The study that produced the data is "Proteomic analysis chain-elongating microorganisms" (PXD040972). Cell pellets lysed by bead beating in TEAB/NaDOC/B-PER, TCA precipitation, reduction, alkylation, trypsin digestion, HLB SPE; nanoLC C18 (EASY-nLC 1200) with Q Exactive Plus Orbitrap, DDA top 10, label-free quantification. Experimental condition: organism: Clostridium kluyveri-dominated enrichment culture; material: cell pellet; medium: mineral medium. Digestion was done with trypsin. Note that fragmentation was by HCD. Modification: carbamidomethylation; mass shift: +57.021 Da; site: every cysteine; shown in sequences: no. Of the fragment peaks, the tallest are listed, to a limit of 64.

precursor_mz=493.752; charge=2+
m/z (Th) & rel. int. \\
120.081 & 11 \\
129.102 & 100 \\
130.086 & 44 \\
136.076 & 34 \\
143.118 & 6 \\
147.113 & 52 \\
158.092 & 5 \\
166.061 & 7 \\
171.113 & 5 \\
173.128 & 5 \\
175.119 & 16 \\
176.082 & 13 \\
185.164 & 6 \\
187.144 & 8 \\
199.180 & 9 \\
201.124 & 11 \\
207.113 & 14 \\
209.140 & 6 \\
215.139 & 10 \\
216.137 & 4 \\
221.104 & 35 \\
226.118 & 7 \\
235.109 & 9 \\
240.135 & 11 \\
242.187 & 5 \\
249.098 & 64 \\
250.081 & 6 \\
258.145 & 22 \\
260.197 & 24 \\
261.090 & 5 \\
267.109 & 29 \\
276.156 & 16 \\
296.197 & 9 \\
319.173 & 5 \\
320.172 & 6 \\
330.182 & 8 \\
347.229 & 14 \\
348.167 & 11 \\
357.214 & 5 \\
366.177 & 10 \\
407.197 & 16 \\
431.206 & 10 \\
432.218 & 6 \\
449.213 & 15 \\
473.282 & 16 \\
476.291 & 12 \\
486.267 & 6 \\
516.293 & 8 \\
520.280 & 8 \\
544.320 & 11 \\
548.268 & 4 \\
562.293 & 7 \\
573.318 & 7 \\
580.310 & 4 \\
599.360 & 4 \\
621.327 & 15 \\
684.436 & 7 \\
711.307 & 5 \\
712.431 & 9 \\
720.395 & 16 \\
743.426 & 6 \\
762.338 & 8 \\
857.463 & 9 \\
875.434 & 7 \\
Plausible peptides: {"EHVTLMEK": "99%"}
PTMs: none
Elemental formula: C42H71N11O14S
Calculated mass: 985.4903 Da
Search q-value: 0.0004
Order taken from the database: none
Identified fragments: 147.113 y1; 276.156 y2; 407.197 y3; 520.280 y4; 621.327 y5; 720.395 y6; 857.463 y7; 267.109 b2; 366.177 b3; 580.310 b5; 129.102 y1-18; 130.086 y1-17; 258.145 y2-18; 249.098 b2-18; 348.167 b3-18; 449.213 b4-18; 562.293 b5-18